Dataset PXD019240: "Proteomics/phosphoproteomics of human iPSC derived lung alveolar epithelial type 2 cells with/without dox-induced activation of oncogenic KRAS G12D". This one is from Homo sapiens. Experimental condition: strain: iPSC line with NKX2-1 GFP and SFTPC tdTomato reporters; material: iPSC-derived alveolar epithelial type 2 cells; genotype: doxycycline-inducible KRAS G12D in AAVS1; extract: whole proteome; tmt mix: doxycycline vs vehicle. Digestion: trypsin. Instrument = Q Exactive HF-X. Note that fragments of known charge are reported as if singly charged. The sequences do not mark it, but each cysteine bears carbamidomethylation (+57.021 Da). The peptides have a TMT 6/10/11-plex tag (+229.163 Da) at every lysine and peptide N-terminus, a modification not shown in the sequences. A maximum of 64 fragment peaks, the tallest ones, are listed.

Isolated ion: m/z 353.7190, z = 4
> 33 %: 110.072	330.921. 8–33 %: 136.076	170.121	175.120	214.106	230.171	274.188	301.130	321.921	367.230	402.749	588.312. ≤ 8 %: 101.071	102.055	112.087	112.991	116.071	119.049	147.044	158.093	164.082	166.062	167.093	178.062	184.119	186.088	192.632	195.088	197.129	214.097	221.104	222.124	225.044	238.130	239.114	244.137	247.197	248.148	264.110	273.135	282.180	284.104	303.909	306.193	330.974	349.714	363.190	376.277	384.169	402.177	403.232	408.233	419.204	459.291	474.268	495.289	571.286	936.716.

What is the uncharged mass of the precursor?
From (m/z − 1.00728) × 4 we get 1410.847 Da.

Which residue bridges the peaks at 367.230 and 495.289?
The residue mass of glutamine (Q) is 128.059, which matches the gap of 128.059.

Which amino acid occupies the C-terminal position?
Arginine (R)

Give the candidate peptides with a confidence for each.
HQLNASKR (prob. 95%)

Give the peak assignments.
110.072 Imm-H | 230.171 cleaved tag | 175.120 y1 | 402.749 y5 2+ | 367.230 b1 | 158.093 y1-NH3 | 184.119 b1 2+ | 495.289 b2 | 112.087 Imm-R-NH3 | 101.071 Imm-Q | 248.148 b2 2+ | 459.291 y6 2+

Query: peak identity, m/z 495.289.
Peak at m/z 495.289, assigned b2: the first 2 residues (HQ), charge 1+.

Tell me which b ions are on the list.
b1 and b2.

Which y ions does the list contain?
y1, y5 and y6.